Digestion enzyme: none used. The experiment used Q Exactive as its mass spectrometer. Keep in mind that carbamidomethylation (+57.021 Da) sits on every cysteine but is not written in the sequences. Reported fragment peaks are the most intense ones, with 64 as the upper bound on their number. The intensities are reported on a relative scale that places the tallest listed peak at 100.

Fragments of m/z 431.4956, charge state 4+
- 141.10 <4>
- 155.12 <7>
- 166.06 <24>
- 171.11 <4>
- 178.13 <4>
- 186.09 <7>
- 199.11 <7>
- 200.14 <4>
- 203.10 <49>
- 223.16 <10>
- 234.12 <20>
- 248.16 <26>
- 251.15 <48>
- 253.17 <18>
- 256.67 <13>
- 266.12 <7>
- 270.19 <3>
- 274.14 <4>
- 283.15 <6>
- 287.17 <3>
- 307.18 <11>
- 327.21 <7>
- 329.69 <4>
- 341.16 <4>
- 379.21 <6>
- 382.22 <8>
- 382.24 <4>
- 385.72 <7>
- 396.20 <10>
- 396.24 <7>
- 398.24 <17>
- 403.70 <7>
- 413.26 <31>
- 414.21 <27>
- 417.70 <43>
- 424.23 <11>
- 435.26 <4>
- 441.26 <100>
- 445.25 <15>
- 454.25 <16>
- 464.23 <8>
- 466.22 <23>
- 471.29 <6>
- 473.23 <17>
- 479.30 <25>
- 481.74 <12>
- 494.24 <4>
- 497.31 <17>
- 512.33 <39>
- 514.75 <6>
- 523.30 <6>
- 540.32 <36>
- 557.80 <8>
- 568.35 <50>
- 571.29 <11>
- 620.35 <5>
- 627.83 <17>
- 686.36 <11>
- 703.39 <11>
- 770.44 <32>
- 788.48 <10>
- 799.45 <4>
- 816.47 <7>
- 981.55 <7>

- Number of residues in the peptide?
  A total of 16 residues.

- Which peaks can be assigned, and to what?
  y2: 203.10
b2-NH3: 253.17
b2: 270.19
y3: 274.14
b3: 327.21
y8 2+: 385.72
PTAK internal: 398.24
a4: 413.26
YIH internal: 414.21
b4-NH3: 424.23
b4: 441.26
y9-H2O 2+: 445.25
y9 2+: 454.25
PTAKV internal: 497.31
a5: 512.33
b5-NH3: 523.30
b5: 540.32
PTAKVA internal: 568.35
b6-NH3: 686.36
b6: 703.39
y8: 770.44
a7: 788.48
b7-NH3: 799.45
b7: 816.47

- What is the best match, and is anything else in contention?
  1) IRGNVYIHPTAKVAPS 99%

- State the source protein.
  Mannose-1-phosphate guanylyltransferase regulatory subunit alpha (Gmppa, Q922H4, Mus musculus), residues 283 to 298.

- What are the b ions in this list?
  b2, b3, b4, b5, b6 and b7.

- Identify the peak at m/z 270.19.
  The ion observed at m/z 270.19 is b2. It represents the first 2 residues (IR), charge 1+.